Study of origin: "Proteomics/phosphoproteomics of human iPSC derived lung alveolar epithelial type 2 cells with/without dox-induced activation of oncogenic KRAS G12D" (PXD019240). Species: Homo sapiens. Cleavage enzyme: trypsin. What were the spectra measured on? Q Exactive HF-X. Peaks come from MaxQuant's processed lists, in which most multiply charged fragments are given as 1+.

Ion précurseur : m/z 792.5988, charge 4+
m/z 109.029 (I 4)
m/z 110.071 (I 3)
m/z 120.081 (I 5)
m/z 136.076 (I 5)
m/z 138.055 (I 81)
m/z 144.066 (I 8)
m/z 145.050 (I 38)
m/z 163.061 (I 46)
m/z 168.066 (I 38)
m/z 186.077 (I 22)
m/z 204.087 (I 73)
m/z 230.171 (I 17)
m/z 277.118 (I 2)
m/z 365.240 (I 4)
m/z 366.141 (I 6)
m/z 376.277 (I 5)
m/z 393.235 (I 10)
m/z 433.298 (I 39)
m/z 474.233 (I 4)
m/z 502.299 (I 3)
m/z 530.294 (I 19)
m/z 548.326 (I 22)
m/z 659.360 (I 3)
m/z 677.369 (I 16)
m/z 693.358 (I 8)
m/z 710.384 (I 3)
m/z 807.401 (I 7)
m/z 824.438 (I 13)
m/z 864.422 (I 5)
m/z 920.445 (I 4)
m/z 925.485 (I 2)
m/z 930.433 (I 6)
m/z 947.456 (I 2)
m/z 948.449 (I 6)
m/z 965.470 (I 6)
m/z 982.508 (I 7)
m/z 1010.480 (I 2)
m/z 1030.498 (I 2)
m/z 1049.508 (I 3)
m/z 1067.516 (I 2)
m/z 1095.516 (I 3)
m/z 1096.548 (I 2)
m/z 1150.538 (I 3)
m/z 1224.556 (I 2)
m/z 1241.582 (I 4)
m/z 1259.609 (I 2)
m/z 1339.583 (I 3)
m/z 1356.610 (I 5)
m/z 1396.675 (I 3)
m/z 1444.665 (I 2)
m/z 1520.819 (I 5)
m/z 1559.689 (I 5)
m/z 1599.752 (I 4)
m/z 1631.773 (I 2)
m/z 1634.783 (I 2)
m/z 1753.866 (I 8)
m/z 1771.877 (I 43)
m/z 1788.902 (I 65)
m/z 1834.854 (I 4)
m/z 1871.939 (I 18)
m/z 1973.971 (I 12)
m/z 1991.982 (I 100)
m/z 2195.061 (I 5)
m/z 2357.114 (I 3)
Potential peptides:
  [+229.1629]-YHYN[+1378.4757]GTFEDGK[+229.1629] (0.90)
Theoretical neutral mass: 3166.3641 Da; Precursor mass error: +0.6 ppm; Matched intensity: 75%; Cleavages seen: 10 of 10; Protein match: Peptidyl-prolyl cis-trans isomerase FKBP10 (FKBP10, Q96AY3); Position in protein: 67-77; Species: Homo sapiens; Observed mass: 3166.366 Da
Marked peaks: immonium H 110.07 | immonium F 120.08 | immonium Y 136.08 | oxonium HexNAc fragment 138.06 | oxonium HexNAc fragment 144.07 | oxonium HexNAc-2H2O 168.07 | oxonium HexNAc-H2O 186.08 | oxonium HexNAc 204.09 | intact tag 230.17 | internal FE 277.12 | a1 365.24 | oxonium HexHexNAc 366.14 | y1 376.28 | b1 393.24 | y2 433.30 | b6-H2O 2+ 474.23 | a2 502.30 | b2 530.29 | y3 548.33 | y4-H2O 659.36 | y4 677.37 | b3 693.36 | b4 807.40 | y5 824.44 | b5 864.42 | y6 925.49 | b6-H2O 947.46 | b6-NH3 948.45 | b6 965.47 | y7 982.51 | b7-NH3 1095.52 | y8 1096.55 | b8-NH3 1224.56 | b8 1241.58 | y9 1259.61 | b9-NH3 1339.58 | b9 1356.61 | y10 1396.68 | Y0 1788.90 | Y1 1991.98 | Y2 2195.06 | Y3 2357.11